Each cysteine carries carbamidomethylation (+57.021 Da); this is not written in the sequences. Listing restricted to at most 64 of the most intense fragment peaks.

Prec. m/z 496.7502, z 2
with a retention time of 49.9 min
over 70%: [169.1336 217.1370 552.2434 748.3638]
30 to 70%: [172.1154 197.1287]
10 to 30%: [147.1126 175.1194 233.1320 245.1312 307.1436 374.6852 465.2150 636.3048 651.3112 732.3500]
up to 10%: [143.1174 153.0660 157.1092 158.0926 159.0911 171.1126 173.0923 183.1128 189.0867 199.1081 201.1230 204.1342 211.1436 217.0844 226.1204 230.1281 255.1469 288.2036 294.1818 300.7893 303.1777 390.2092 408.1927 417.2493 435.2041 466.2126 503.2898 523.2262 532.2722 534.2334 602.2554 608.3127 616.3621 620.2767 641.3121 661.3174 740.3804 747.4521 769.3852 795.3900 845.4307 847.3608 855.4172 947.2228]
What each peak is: 147.1126 y1, 169.1336 internal-PV-CO, 197.1287 internal-PV, 211.1436 internal-LP, 217.1370 a2, 245.1312 b2, 307.1436 y2, 374.6852 y7++, 408.1927 y3, 465.2150 y4, 534.2334 y5-H2O, 552.2434 y5, 602.2554 internal-PVSGTC, 651.3112 y6, 748.3638 y7
Best match: MLPVSGTCK
P(correct): 99%
Next best: -
Modifications: only the fixed ones | Theoretical neutral mass: 991.4831 Da | Error: +2.8 ppm | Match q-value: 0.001 | Observed mass: 991.486 Da
Probably mixed in: M[+15.9949]LAEDELR, 2+, precursor 496.74. Ions: 175.1194 y1, 288.2036 y2, 532.2722 y4, 661.3174 y5, 732.3500 y6, 845.4307 y7

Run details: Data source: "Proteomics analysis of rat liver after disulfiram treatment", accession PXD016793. Sample species: Rattus norvegicus. Protease used: trypsin. Mass spectrometer: Q Exactive. Fragmentation method: HCD.